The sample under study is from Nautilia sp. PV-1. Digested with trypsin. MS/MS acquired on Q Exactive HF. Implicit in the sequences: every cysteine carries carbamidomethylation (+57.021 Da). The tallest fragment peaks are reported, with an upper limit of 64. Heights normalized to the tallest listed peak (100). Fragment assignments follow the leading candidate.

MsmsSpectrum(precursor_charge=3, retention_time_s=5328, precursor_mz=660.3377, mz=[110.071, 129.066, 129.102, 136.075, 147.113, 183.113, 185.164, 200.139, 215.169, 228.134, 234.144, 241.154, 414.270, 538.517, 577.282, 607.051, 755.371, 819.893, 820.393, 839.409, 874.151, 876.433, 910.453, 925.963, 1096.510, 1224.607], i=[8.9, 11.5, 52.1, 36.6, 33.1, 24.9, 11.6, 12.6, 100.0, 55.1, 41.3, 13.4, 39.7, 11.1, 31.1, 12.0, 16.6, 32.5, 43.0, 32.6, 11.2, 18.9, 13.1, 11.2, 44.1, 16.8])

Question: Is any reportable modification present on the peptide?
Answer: Negative.

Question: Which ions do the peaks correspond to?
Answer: {"b(2)": 129.066, "y(1)-H2O": 129.102, "imm(Y)": 136.075, "y(1)": 147.113, "a(3)": 200.139, "b(3)": 228.134, "y(2)": 234.144, "y(5)": 577.282, "y(14)(2+)": 755.371, "y(15)(2+)": 819.893, "y(15)(2+) M+1": 820.393, "y(7)": 839.409, "y(16)(2+)": 876.433, "y(8)": 910.453, "y(17)(2+)": 925.963, "y(10)": 1096.510, "y(11)": 1224.607}

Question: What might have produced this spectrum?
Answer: GAVIEGEVKDAAYVDEVSK (confidence 0.99)

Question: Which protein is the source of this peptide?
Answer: Large ribosomal subunit protein uL10 (rplJ, B9L7J4, Nautilia profundicola), residues 105 to 123.